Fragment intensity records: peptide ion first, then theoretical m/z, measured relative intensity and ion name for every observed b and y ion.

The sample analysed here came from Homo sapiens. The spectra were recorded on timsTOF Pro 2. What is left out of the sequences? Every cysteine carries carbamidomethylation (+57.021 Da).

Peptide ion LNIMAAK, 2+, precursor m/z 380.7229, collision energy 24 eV
228.134 (21.7) b(2)
289.187 (25.8) y(3)
420.228 (38.1) y(4)
533.312 (61.9) y(5)
543.296 (3.3) b(5)
647.354 (100.0) y(6)

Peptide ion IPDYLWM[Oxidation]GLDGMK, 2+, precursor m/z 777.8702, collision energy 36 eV
450.202 (67.5) y(4)
489.234 (52.1) b(4)
563.286 (29.9) y(5)
602.318 (43.6) b(5)
620.307 (41.9) y(6)
767.343 (50.4) y(7)
788.398 (24.8) b(6)
935.433 (23.1) b(7)
953.422 (100.0) y(8)
992.455 (22.2) b(8)
1066.506 (31.6) y(9)
1229.569 (41.0) y(10)
1277.587 (56.4) b(11)
1344.596 (19.7) y(11)
1441.649 (22.2) y(12)

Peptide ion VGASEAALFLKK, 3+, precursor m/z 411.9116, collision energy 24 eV
275.208 (40.3) y(2)
315.166 (49.7) b(4)
324.726 (47.0) y(5)++
388.292 (28.7) y(3)
395.763 (27.1) y(7)++
444.209 (29.3) b(5)
460.284 (29.3) y(8)++
503.800 (34.8) y(9)++
515.246 (26.0) b(6)
535.360 (75.1) y(4)
539.319 (47.0) y(10)++
567.830 (63.5) y(11)++
586.283 (29.3) b(7)
648.444 (30.9) y(5)
719.481 (54.2) y(6)
790.519 (100.0) y(7)
846.436 (33.2) b(9)
919.561 (32.6) y(8)
1006.593 (49.7) y(9)

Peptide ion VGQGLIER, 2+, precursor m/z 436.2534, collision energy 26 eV
285.156 (8.5) b(3)
304.162 (18.2) y(2)
342.177 (9.3) b(4)
417.246 (20.8) y(3)
530.330 (12.2) y(4)
587.351 (100.0) y(5)
697.388 (10.5) b(7)
715.410 (17.8) y(6)
772.431 (89.1) y(7)

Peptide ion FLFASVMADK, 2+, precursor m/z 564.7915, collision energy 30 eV
261.160 (24.0) b(2)
262.140 (14.9) y(2)
333.177 (9.7) y(3)
408.228 (31.9) b(3)
464.217 (26.6) y(4)
479.265 (13.8) b(4)
563.286 (21.7) y(5)
650.318 (33.7) y(6)
665.366 (21.9) b(6)
721.355 (43.6) y(7)
868.423 (100.0) y(8)
981.507 (12.8) y(9)

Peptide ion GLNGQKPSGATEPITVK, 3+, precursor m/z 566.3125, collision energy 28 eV
279.186 (53.5) y(5)++
285.156 (28.8) b(3)
347.229 (37.2) y(3)
394.232 (20.5) y(7)++
460.313 (11.2) y(4)
470.236 (7.0) b(5)
506.265 (20.9) b(11)++
550.303 (42.3) y(11)++
557.366 (70.2) y(5)
614.351 (30.7) y(12)++
678.380 (34.0) y(13)++
686.408 (10.7) y(6)
706.891 (62.3) y(14)++
763.912 (100.0) y(15)++
775.912 (34.9) b(16)++
782.416 (36.3) b(8)
787.456 (28.8) y(7)
839.437 (28.8) b(9)
858.493 (17.2) y(8)
910.474 (19.5) b(10)
915.515 (23.7) y(9)
1002.547 (30.7) y(10)
1011.522 (26.0) b(11)
1099.599 (42.3) y(11)
1140.564 (16.3) b(12)

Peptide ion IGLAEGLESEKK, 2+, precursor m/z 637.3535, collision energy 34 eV
275.208 (62.5) y(2)
284.197 (72.5) b(3)
355.234 (51.7) b(4)
404.250 (47.5) y(3)
484.277 (62.5) b(5)
491.282 (83.3) y(4)
541.298 (75.0) b(6)
620.325 (45.0) y(5)
654.382 (42.5) b(7)
733.409 (61.7) y(6)
783.425 (57.5) b(8)
790.430 (100.0) y(7)
919.473 (55.0) y(8)
990.510 (97.5) y(9)
999.499 (38.3) b(10)
1103.594 (29.2) y(10)
1127.594 (8.3) b(11)
1160.616 (80.0) y(11)

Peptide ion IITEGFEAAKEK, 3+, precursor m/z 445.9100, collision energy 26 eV
227.175 (37.5) b(2)
338.187 (31.9) y(6)++
404.250 (43.8) y(3)
411.721 (39.4) y(7)++
440.232 (43.1) y(8)++
475.287 (47.5) y(4)
504.753 (65.0) y(9)++
546.325 (13.1) y(5)
555.277 (71.9) y(10)++
595.309 (32.5) b(11)++
611.819 (43.8) y(11)++
661.356 (15.6) b(6)
675.367 (48.1) y(6)
790.398 (6.9) b(7)
822.436 (30.0) y(7)
879.457 (100.0) y(8)
1008.500 (18.8) y(9)
1109.547 (14.4) y(10)

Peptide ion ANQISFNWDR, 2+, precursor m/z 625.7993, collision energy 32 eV
290.146 (11.1) y(2)
314.146 (39.5) b(3)
427.230 (10.5) b(4)
476.225 (16.2) y(3)
514.262 (14.6) b(5)
590.268 (14.6) y(4)
737.337 (24.6) y(5)
775.373 (9.3) b(7)
824.369 (100.0) y(6)
937.453 (20.2) y(7)
1065.511 (9.1) y(8)

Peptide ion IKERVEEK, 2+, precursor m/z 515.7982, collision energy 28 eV
276.155 (34.6) y(2)
371.229 (27.8) b(3)
504.266 (32.1) y(4)
527.330 (30.2) b(4)
626.398 (50.6) b(5)
660.367 (7.4) y(5)
755.441 (26.5) b(6)
789.410 (45.1) y(6)
884.484 (69.1) b(7)
917.505 (100.0) y(7)